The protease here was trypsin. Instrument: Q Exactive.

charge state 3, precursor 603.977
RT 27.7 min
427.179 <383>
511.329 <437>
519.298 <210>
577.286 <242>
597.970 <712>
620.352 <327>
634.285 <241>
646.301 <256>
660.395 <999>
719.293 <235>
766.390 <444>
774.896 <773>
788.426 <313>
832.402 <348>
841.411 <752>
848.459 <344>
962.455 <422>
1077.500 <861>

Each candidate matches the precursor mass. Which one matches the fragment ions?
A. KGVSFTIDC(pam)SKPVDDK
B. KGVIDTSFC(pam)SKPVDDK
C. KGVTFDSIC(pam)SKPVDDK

It is A, KGVSFTIDC(pam)SKPVDDK. Match counts for b and y ions: 10 for A, 6 for B and 6 for C.

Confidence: 90%
Fragment annotation: 1077.500 y9, 774.896 b14^2, 841.411 y15^2, 597.970 precursor-H2O^3, 766.390 b14-NH3^2, 962.455 y8, 832.402 b15^2, 848.459 b8, 620.352 b6, 788.426 y7, 646.301 y11^2, 519.298 b5